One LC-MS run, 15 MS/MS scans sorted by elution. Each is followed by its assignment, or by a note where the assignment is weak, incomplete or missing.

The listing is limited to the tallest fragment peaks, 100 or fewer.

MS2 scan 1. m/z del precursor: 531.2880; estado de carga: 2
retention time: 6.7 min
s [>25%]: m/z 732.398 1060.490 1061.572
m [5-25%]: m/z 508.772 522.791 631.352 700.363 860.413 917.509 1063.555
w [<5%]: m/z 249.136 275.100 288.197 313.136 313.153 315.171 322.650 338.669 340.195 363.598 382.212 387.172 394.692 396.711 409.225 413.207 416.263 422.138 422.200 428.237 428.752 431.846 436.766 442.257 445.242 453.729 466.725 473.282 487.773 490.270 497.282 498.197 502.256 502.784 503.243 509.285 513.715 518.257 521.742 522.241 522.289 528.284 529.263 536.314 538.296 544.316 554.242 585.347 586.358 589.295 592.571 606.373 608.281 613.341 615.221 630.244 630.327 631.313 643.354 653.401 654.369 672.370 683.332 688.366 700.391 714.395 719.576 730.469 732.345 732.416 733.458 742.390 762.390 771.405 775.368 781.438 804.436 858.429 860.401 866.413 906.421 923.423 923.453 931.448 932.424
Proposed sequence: SGK(+57.02)TSAGQLR
Probability: 75%
Peak annotations: 313.153: b_3-17, 416.263: y_3, 445.242: int K(+57.02)TSA, 473.282: y_4, 487.773: y_9^2, 518.257: b_5, 522.289: parent-18^2, 544.316: y_5, 589.295: b_6, 613.341: y_6-18, 631.352: y_6, 714.395: y_7-18, 732.398: y_7, 917.509: y_8, 1061.572: parent

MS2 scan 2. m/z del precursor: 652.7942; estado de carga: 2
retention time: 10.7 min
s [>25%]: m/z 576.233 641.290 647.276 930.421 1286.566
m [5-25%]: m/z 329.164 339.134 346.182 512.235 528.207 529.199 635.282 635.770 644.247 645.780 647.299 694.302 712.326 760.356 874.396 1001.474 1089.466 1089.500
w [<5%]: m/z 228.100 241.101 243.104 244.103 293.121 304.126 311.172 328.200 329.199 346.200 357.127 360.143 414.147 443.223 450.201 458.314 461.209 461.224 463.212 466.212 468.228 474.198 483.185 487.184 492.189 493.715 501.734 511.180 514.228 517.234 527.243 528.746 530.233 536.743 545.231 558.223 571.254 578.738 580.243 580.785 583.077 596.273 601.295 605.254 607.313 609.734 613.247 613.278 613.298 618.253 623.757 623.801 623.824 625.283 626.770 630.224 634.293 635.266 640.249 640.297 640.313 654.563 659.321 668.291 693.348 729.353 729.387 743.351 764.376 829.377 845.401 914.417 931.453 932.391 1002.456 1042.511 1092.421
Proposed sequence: QSSAGNLAN(+0.98)DNGR
Probability: 99%
Peak annotations: 346.182: y_3, 461.209: y_4, 466.212: y_9^2, 501.734: y_10^2, 517.234: a_6, 528.207: b_6-17, 536.743: y_11-17^2, 545.231: b_6, 558.223: y_5-18, 576.233: y_5, 580.243: y_12-17^2, 640.297: b_7-18, 641.290: b_7-17, 647.276: y_6, 712.326: b_8-17, 729.353: b_8, 760.356: y_7, 874.396: y_8, 1002.456: y_10, 1089.500: y_11

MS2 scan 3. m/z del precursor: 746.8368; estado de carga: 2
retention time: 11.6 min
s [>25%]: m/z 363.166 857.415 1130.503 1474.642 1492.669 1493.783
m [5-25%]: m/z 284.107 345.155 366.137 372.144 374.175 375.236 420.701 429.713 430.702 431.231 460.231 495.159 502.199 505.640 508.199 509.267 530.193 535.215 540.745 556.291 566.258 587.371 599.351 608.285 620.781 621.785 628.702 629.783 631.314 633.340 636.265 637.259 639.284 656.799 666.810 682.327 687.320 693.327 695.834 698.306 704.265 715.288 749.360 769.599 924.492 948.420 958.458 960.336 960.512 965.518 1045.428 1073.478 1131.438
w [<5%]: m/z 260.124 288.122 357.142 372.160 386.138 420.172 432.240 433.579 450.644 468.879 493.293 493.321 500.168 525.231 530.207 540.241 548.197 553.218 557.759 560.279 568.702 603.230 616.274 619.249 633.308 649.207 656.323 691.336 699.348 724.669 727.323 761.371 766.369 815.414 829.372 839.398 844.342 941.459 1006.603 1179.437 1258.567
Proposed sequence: YAQGDTPEAEQQR
Probability: 99%
Peak annotations: 345.155: b_3-18, 363.166: b_3, 420.701: y_7-17^2, 431.231: y_3, 535.215: b_5, 560.279: y_4, 620.781: y_11-18^2, 629.783: y_11^2, 631.314: y_5, 636.265: b_6, 656.799: y_12-17^2, 839.398: y_7-18, 844.342: b_8-18, 857.415: y_7, 958.458: y_8, 1073.478: y_9, 1130.503: y_10, 1258.567: y_11, 1492.669: parent

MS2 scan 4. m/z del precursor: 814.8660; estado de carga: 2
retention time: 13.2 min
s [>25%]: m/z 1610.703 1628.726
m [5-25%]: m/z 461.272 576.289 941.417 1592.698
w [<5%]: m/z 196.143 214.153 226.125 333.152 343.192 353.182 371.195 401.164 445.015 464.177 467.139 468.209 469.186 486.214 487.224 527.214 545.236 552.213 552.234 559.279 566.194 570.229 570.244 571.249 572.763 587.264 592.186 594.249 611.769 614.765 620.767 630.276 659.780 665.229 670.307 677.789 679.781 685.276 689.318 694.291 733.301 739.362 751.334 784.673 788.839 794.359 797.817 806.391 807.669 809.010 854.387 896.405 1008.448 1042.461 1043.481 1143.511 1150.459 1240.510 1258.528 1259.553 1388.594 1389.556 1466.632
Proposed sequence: QIEDTTSDYDK(+57.02)EK
Probability: 70%
Peak annotations: 214.153: a_2, 343.192: a_3, 353.182: b_3-18, 371.195: b_3, 461.272: y_3, 468.209: b_4-18, 469.186: b_4-17, 486.214: b_4, 559.279: y_4-17, 570.244: b_5-17, 576.289: y_4, 587.264: b_5, 620.767: y_10-18^2, 670.307: b_6-18, 685.276: y_11-18^2, 694.291: y_11^2, 733.301: b_12-17^2, 739.362: y_5, 854.387: y_6, 941.417: y_7, 1042.461: y_8, 1143.511: y_9, 1150.459: b_10-18, 1240.510: y_10-18, 1258.528: y_10, 1628.726: parent

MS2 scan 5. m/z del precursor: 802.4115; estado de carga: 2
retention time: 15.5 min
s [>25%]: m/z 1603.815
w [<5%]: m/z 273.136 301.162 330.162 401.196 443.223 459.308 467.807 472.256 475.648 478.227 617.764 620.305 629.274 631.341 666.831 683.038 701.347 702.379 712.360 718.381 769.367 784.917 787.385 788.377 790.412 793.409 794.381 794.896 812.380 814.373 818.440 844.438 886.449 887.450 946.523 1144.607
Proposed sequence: AEVTEKEVVASDAQK
Probability: 75%
Peak annotations: 401.196: b_4, 443.223: y_4-18, 701.347: y_7-17, 702.379: y_13^2, 718.381: y_7, 769.367: b_7-18, 787.385: b_7, 793.409: parent-18^2, 886.449: b_8, 887.450: b_8 M+1, 1603.815: parent

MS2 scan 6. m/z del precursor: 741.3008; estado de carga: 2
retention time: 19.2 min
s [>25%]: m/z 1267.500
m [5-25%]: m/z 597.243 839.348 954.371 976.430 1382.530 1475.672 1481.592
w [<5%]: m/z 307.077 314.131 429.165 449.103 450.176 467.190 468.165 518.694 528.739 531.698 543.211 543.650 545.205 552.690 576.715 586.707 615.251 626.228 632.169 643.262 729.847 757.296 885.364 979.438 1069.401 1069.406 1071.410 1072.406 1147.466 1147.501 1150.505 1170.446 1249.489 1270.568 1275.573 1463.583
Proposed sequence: VDPTDDGGQFC(+57.02)DR
Probability: 99%
Peak annotations: 429.165: int DPTD, 450.176: y_3, 576.715: y_10-18^2, 597.243: y_4, 643.262: b_6, 757.296: b_8, 839.348: y_7, 885.364: b_9, 954.371: y_8, 1069.401: y_9, 1170.446: y_10, 1249.489: y_11-18, 1267.500: y_11, 1382.530: y_12, 1481.592: parent

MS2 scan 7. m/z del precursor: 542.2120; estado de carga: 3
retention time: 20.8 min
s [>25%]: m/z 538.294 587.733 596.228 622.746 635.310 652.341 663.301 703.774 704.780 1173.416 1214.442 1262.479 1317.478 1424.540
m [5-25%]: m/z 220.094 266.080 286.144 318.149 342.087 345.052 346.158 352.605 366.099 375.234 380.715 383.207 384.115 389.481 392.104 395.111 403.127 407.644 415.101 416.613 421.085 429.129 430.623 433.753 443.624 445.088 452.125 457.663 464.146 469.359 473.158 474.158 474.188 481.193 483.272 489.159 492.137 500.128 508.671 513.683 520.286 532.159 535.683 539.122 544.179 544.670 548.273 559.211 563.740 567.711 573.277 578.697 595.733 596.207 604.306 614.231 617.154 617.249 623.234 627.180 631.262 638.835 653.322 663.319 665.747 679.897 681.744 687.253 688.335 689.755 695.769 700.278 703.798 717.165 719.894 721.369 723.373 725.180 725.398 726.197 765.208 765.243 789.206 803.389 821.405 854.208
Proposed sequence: AEYAGGEGNANYSIR plus an iron(III) ion in place of three protons (+52.911 Da), site not determined
Probability: 40%
Peak annotations: 375.234: y_3, 520.286: y_4-18, 538.294: y_4, 595.733: y_11^2, 635.310: y_5-17, 652.341: y_5, 703.774: y_13-18^2, 723.373: y_6, 1173.416: y_11-17, 1424.540: y_13

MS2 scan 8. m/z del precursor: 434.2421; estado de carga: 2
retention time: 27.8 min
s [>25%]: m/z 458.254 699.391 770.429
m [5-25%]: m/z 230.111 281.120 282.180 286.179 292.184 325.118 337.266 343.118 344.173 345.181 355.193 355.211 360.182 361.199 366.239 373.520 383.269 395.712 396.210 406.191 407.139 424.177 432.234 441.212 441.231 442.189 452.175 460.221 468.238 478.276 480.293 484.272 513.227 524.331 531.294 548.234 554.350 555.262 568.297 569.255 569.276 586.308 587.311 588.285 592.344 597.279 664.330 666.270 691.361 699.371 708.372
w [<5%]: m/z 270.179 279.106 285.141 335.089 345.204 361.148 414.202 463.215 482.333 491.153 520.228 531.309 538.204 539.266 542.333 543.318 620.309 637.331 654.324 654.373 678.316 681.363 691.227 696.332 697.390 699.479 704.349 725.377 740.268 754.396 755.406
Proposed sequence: PALQPWR
Probability: 99%
Peak annotations: 282.180: b_3, 344.173: y_2-17, 361.199: y_2, 458.254: y_3, 568.297: y_4-18, 569.276: y_4-17, 586.308: y_4, 699.391: y_5, 770.429: y_6

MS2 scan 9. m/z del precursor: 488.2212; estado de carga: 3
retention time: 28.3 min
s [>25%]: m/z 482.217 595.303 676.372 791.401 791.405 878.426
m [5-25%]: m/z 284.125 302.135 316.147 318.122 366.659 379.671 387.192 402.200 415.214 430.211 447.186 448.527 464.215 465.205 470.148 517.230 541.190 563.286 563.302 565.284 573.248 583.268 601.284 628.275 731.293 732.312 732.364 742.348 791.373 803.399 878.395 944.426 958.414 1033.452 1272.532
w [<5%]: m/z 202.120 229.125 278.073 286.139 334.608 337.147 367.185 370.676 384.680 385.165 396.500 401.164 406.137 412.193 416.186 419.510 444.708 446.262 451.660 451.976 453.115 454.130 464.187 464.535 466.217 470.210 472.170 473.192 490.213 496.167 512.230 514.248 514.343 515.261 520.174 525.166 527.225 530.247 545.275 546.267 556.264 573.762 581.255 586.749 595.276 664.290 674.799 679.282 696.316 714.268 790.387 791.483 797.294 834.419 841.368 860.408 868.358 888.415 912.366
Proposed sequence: AFT(-18.01)QDDAHIFC(+57.02)R
Probability: 85%
Peak annotations: 318.122: y_2-17, 402.200: y_6^2, 412.193: b_4-18, 430.211: b_4, 482.217: y_3, 517.230: y_8^2, 527.225: b_5-18, 581.255: y_9^2, 595.303: y_4, 696.316: y_11^2, 714.268: b_7-17, 731.293: b_7, 732.364: y_5, 803.399: y_6, 868.358: b_8, 1033.452: y_8

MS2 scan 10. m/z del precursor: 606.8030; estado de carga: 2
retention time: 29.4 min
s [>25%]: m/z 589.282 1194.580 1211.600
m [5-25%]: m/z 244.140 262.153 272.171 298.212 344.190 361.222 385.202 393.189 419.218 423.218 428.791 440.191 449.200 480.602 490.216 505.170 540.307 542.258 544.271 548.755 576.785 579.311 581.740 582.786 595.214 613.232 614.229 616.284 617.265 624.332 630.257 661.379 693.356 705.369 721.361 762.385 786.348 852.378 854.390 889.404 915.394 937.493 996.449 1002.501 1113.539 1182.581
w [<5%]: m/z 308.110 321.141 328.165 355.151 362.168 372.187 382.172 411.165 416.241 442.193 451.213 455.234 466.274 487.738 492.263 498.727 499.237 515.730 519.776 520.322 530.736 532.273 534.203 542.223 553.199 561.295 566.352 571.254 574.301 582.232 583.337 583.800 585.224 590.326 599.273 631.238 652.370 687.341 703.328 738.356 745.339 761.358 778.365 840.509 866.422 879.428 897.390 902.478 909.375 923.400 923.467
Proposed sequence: VVVEGVNMVSR with an aluminium ion in place of three protons (+23.958 Da) (unlocalised)
Probability: 90%
Peak annotations: 244.140: y_2-18, 262.153: y_2, 298.212: b_3, 344.190: y_3-17, 361.222: y_3, 423.218: a_4, 449.200: y_8-18^2, 451.213: b_4, 490.216: b_5-18, 492.263: y_4, 498.727: y_9-18^2, 548.755: y_10-17^2, 589.282: b_6-18, 703.328: b_7-18, 705.369: y_6, 762.385: y_7, 852.378: b_8, 897.390: y_8-18, 915.394: y_8, 996.449: y_9-18, 1113.539: y_10

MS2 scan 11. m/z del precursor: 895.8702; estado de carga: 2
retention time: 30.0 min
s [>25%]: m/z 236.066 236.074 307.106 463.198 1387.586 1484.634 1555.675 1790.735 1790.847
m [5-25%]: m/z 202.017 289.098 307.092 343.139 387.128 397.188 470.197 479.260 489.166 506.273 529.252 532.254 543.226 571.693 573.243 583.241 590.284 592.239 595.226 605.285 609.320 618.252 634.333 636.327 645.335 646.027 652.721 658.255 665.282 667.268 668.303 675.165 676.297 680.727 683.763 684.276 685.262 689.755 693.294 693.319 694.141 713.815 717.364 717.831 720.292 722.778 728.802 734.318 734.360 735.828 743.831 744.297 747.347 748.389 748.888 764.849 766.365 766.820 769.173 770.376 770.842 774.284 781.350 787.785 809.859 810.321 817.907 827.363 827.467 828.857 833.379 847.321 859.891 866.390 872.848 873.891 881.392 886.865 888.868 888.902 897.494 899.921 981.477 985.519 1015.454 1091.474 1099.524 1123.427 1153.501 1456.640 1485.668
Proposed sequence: AFSAMKEDTSMEGVAGC(+57.02)
Probability: 45%
Peak annotations: 236.066: y_2, 289.098: y_3-18, 307.106: y_3, 463.198: y_5, 592.239: y_6, 636.327: b_6, 684.276: b_13-18^2, 693.294: b_13^2, 734.318: b_14-17^2, 747.347: b_7-18, 810.321: y_8, 886.865: parent-18^2, 1456.640: a_14, 1484.634: b_14, 1555.675: b_15, 1790.735: parent

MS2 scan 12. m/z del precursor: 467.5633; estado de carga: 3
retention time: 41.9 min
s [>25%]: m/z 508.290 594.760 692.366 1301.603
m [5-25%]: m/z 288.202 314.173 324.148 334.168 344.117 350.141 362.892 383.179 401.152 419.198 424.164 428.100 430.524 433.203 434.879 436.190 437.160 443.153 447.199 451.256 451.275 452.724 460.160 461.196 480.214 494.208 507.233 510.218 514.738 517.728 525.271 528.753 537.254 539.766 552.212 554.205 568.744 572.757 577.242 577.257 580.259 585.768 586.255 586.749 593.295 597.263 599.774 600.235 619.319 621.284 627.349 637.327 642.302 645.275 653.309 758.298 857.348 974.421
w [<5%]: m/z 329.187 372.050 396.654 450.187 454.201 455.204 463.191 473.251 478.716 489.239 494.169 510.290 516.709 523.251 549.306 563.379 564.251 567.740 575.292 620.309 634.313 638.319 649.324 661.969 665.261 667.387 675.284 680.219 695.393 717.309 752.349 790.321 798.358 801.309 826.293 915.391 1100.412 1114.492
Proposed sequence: VLDVLADEGYIR + a potassium ion in place of a proton (+37.956 Da) (site open)
Probability: 90%
Peak annotations: 288.202: y_2, 451.275: y_3, 478.716: y_8-18^2, 508.290: y_4, 537.254: y_9^2, 585.768: y_10-18^2, 586.255: y_10-17^2, 594.760: y_10^2, 619.319: y_5-18, 620.309: y_5-17, 637.327: y_5, 642.302: y_11-18^2, 790.321: y_6, 974.421: y_8, 1301.603: y_11

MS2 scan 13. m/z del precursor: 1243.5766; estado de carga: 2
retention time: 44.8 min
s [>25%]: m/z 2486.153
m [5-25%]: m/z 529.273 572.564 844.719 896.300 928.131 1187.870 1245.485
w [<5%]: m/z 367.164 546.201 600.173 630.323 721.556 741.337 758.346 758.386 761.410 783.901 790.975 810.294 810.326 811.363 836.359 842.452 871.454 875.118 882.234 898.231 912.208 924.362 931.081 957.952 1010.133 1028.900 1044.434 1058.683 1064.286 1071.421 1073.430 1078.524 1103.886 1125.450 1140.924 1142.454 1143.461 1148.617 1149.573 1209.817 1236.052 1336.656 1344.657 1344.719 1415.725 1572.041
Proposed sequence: DDTVDTYNFAPVNYIQTPQER
Probability: 90%
Peak annotations: 529.273: y_4, 546.201: b_5, 630.323: y_5, 758.386: y_6, 810.326: b_7, 871.454: y_7, 924.362: b_8, 1071.421: b_9, 1125.450: b_10-17, 1142.454: b_10, 1415.725: y_12, 2486.153: parent

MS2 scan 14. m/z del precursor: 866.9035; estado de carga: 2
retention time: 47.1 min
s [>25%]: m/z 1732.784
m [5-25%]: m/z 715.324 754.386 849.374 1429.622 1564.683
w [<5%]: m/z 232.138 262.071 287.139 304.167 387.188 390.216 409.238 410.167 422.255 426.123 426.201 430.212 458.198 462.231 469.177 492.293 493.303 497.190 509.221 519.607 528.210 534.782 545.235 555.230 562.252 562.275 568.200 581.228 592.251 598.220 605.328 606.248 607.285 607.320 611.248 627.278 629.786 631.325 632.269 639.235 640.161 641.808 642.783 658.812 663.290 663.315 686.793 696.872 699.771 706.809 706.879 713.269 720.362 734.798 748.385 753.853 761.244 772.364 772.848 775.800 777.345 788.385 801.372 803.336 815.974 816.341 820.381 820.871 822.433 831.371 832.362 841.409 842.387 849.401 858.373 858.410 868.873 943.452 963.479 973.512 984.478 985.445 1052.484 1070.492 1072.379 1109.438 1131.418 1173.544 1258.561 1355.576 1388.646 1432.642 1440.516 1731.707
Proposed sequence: W(+3.99)LGNSTSDNFDLFGR
Probability: 90%
Peak annotations: 232.138: y_2, 304.167: b_2, 426.201: y_7-17^2, 458.198: b_4-17, 492.293: y_4, 545.235: b_5-17, 562.252: b_5, 607.320: y_5, 629.786: y_11^2, 663.315: b_6, 706.809: y_13-17^2, 715.324: y_13^2, 754.386: y_6, 858.373: parent-17^2, 1052.484: y_9-18, 1070.492: y_9, 1109.438: b_10-17, 1258.561: y_11, 1355.576: y_12-17, 1429.622: y_13, 1732.784: parent

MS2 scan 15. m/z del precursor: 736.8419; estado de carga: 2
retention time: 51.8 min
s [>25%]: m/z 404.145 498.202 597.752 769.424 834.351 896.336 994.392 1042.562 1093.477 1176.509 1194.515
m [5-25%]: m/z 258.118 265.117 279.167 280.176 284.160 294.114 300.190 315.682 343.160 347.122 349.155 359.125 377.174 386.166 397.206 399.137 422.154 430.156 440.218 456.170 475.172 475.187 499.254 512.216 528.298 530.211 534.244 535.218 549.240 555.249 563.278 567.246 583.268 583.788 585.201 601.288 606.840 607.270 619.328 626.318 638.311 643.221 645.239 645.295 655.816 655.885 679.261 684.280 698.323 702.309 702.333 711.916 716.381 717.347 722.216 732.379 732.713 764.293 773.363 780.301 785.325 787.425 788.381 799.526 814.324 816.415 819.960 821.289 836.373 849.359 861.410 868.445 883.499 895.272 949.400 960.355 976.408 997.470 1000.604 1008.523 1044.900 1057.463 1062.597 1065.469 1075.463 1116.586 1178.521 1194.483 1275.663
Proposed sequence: EYEAGETDVVTLF
Probability: 99%
Peak annotations: 265.117: a_2, 279.167: y_2, 300.190: int VVT, 404.145: b_3-18, 422.154: b_3, 475.187: b_4-18, 679.261: b_6, 780.301: b_7, 976.408: b_9-18, 994.392: b_9, 1065.469: a_10, 1075.463: b_10-18, 1093.477: b_10, 1176.509: b_11-18, 1194.515: b_11

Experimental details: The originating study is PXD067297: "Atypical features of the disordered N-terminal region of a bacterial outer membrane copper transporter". Origin (species): Caulobacter vibrioides NA1000. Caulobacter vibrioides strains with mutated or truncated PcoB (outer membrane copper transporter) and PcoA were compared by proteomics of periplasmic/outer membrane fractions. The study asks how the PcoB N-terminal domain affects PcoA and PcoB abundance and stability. The sample: strain: NA1000; medium: PYE. Digestion enzyme: trypsin. Spectra were acquired on timsTOF Pro.